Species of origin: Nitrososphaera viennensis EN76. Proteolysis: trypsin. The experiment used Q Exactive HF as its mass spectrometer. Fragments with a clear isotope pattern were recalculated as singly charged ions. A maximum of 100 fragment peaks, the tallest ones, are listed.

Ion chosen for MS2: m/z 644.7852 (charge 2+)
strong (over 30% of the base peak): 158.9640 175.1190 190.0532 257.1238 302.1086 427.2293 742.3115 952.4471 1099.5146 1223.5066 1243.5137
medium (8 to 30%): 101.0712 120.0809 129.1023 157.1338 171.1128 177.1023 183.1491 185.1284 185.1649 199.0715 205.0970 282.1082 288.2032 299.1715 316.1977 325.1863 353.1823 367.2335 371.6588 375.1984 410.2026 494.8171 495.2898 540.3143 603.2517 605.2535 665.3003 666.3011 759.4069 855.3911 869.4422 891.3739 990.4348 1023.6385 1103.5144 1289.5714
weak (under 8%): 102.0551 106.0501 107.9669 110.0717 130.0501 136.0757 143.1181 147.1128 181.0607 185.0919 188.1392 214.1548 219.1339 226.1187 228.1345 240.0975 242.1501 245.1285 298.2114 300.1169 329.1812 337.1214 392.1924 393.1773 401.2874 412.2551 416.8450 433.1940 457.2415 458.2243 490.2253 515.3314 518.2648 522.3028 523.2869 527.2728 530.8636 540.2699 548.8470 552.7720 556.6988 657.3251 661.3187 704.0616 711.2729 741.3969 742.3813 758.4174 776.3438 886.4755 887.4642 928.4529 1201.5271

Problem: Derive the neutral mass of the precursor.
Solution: Neutral mass: 1287.556 Da; formula: (m/z − 1.00728) × 2.

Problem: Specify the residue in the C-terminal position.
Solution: That is arginine (R).

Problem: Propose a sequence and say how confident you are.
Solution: (+42.01)-M(+15.99)FPIHDDAER (0.99)

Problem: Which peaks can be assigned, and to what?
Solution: 175.1190 is y1, 375.1984 is y3, 490.2253 is y4, 605.2535 is y5, 742.3115 is y6, 371.6588 is y6(2+), 855.3911 is y7, 952.4471 is y8, 1099.5146 is y9, 190.0532 is b1, 337.1214 is b2, 666.3011 is b5-18, 102.0551 is imm(E), 110.0717 is imm(H), 120.0809 is imm(F)